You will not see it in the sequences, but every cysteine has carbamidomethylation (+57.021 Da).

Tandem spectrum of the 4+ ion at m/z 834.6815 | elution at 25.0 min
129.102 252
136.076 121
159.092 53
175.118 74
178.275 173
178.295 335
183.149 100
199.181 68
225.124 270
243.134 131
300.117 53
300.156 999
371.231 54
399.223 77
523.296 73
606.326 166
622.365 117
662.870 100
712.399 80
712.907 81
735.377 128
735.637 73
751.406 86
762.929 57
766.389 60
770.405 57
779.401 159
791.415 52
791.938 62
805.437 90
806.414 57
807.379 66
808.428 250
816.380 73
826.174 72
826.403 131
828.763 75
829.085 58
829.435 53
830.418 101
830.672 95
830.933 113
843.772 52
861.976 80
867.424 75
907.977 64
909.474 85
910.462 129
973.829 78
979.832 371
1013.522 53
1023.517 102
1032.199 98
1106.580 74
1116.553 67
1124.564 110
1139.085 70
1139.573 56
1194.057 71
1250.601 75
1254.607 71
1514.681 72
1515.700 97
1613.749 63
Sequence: [Acetyl]-SIGVPIKVLHEAEGHIVTCETNTGEVYRGK (confident)
Molecular formula: C145H235N41O47S
Calculated mass: 3334.6980 Da
Error: -0.3 ppm
Intensity explained: 53%
Bond coverage: 15 of 29
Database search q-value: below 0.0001
Precursor neutral mass: 3334.697 Da
Matched peaks: 523.296: y4, 622.365: y5, 751.406: y6, 808.428: y7, 909.474: y8, 1023.517: y9, 1124.564: y10, 1514.681: y13, 1613.749: y14, 807.379: y14^2, 1194.057: y21^2, 1250.601: y22^2, 979.832: y26^3, 243.134: b2, 300.156: b3, 399.223: b4, 805.437: b15^2, 861.976: b16^2, 1106.580: b20^2, 129.102: y1-H2O, 225.124: b2-H2O, 371.231: a4, 830.418: parent-NH3^4, 136.076: immonium Y, 830.672: parent-NH3^4 13C

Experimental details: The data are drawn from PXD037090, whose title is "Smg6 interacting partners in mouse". Sample organism: Mus musculus. Sample details: material: chromatoid body from testis; genotype: control (Smg6 floxed, Ngn3-Cre negative); extract: DDX4 immunoprecipitation (chromatoid body isolation). Proteolysis was carried out with trypsin. Run on LTQ Orbitrap Elite, fragmented with HCD.